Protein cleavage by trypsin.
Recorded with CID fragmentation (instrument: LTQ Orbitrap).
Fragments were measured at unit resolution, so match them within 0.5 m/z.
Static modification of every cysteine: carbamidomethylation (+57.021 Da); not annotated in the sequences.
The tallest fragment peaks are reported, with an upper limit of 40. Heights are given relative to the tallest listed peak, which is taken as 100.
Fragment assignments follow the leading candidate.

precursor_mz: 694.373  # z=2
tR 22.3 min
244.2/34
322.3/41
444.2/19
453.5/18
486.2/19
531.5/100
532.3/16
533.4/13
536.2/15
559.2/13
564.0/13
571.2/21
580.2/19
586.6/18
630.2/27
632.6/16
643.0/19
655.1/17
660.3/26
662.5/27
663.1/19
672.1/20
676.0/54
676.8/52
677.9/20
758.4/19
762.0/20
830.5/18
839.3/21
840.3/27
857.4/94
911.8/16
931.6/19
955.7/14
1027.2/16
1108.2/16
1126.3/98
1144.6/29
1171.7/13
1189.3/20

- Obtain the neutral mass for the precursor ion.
  1386.731 Da, obtained as 2 × (m/z − 1.00728).

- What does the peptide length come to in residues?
  13 amino acid residues.

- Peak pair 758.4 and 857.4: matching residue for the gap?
  Observed difference: 99.0. Matching residue: valine (V). Residue mass: 99.1.

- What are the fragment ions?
  y2 +PK = 244.2; y4 +TV = 444.2; y5 +S = 531.5; y6 +V = 630.2; y8 +EA = 830.5; y9 +T = 931.6; b7 = 758.4; b8 +V = 857.4; b11 +STV = 1144.6; b8-H2O = 839.3; y5 13C = 532.3

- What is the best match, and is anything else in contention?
  #1 VVEETEAVSTVPK (firm, 99%)